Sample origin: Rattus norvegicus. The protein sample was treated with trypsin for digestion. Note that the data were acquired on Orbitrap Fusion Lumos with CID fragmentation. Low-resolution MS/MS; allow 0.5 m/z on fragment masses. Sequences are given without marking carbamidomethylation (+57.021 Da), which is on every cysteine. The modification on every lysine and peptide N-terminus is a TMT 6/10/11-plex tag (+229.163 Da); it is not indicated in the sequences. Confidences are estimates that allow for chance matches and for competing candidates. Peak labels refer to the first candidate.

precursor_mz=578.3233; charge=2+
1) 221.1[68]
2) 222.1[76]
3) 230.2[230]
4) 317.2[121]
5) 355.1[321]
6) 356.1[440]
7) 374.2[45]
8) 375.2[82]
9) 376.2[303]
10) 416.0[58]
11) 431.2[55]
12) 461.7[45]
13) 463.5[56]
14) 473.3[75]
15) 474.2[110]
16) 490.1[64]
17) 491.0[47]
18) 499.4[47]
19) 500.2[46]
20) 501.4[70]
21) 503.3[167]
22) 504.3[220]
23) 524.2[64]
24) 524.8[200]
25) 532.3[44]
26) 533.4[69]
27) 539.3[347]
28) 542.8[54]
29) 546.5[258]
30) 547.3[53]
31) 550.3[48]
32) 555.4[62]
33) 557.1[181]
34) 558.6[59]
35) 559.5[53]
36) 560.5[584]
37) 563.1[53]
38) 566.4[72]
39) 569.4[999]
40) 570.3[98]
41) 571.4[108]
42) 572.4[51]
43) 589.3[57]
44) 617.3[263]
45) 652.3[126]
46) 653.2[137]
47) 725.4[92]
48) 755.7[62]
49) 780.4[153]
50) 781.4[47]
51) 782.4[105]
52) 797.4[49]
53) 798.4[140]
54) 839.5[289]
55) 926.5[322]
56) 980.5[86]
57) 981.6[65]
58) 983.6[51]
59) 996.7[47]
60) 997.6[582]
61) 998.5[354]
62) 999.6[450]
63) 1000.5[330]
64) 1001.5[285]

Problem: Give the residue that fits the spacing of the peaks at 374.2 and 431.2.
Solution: The spacing comes out at 57.0. That corresponds to glycine (G), residue mass 57.0.

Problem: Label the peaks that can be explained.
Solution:
376.2 y1
539.3 y2
725.4 y4
782.4 y5
839.5 y6
317.2 b1
374.2 b2
431.2 b3
617.3 b5
780.4 b6
569.4 parent-H2O++
781.4 b6 isotope

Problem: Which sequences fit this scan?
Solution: SGGGEYK
ID confidence: 95%

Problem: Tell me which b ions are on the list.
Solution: b1, b2, b3, b5 and b6.